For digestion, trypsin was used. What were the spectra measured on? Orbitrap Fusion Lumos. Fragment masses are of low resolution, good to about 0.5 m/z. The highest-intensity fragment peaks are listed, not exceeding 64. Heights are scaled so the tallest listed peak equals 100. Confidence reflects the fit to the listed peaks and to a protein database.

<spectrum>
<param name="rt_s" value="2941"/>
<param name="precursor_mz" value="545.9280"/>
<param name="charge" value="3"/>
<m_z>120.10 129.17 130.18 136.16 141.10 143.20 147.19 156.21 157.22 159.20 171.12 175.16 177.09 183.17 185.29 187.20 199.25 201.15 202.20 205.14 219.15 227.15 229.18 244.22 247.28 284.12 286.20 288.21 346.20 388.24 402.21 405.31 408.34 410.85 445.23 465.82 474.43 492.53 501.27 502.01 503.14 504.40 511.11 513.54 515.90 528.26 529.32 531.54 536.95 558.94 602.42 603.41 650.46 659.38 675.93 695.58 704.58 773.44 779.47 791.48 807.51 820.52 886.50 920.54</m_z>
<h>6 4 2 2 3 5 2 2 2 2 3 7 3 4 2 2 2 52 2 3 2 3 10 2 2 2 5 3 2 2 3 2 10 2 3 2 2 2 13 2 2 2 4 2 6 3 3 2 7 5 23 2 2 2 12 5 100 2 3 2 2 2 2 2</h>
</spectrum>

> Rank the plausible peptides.
DLGFSDADRQENIR
Confidence: very strong

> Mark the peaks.
175.16 = y1, 288.21 = y2, 408.34 = y6++, 501.27 = y8++, 558.94 = y9++, 602.42 = y10++, 675.93 = y11++, 704.58 = y12++, 229.18 = b2, 286.20 = b3, 157.22 = y1-H2O, 201.15 = a2, 120.10 = imm. F

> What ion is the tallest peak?
Assignment for m/z 704.58: y12++, i.e. the last 12 residues (GFSDADRQENIR), charge 2+.

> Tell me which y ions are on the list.
y1, y2, y6, y8, y9, y10, y11 and y12.

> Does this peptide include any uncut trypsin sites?
The count is 1, after R9.